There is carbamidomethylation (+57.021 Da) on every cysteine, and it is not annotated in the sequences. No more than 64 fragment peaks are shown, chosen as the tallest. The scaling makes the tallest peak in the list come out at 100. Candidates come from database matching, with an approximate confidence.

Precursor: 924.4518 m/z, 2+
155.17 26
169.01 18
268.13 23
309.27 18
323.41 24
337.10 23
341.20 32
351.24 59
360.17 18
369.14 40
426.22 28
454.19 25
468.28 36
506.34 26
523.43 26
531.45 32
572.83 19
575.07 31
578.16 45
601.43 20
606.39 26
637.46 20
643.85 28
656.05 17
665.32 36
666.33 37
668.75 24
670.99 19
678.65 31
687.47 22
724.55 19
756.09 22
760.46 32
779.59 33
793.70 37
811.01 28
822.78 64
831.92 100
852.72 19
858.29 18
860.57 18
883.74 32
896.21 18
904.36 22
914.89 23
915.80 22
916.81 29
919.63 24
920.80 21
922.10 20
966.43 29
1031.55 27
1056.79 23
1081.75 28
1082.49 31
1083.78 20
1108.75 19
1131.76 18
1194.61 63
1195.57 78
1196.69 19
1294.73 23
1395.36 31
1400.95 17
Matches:
#1 DAPGLTVIDDWSAFGQR (0.99)
Modifications: none
Molecular formula: C82H122N22O27
Calculated monoisotopic mass: 1846.8850 Da
Backbone bonds with an ion: 7 of 16
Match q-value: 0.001
Stretches of unproven order: D1-G4, T6-V7, I8-D9, D10-W11, A13-F14, G15-R17
Annotated peaks: 169.01 = b2-H2O; 341.20 = b4; 360.17 = y3; 426.22 = a5; 454.19 = b5; 578.16 = y5; 665.32 = y6; 966.43 = y8; 1194.61 = y10

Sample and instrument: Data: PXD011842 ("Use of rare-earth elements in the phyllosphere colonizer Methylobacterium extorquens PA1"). The sample was obtained from Methylorubrum extorquens PA1. Experimental condition: strain: PA1; material: bacterial cells; setting: in planta (Arabidopsis thaliana phyllosphere). The peptides result from digestion with trypsin. Acquisition details: instrument Orbitrap Fusion, fragmentation HCD. Fragment m/z values are accurate only to about 0.5.